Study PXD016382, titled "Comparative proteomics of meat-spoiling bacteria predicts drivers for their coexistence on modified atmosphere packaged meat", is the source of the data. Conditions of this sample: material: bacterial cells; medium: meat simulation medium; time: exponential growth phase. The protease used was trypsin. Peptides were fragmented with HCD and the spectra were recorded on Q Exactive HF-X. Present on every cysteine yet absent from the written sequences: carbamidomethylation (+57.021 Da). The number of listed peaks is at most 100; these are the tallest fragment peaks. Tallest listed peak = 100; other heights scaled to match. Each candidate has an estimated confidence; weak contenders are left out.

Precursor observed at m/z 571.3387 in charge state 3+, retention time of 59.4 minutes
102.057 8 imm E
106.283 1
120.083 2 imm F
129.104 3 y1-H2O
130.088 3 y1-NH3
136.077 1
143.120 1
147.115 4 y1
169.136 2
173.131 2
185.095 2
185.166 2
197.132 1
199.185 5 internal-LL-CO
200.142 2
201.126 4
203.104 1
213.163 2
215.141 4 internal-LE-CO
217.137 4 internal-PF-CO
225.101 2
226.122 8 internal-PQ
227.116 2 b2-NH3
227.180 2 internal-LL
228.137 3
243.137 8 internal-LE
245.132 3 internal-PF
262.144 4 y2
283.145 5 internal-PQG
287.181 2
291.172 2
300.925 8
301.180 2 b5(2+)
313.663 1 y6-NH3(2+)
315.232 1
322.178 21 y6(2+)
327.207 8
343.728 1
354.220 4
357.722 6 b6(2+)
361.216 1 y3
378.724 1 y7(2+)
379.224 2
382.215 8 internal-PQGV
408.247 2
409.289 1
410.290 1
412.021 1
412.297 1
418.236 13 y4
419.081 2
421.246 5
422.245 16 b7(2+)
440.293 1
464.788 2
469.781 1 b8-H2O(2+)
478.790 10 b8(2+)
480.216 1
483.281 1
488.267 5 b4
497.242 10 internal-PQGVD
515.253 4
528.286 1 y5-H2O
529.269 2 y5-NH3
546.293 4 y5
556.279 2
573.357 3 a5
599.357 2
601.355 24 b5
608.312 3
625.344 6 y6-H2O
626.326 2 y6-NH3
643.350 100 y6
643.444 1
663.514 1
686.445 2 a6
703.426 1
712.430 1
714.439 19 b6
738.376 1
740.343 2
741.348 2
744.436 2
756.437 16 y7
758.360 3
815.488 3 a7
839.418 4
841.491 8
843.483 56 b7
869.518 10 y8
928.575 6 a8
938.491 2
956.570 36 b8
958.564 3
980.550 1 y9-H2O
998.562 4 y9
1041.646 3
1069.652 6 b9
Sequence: SRPFLLELLPQGVDK
ID confidence: near certain
Theoretical neutral mass: 1710.9669 Da
Share of listed intensity explained: 80%
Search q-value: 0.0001
Order taken from the database: S1-F4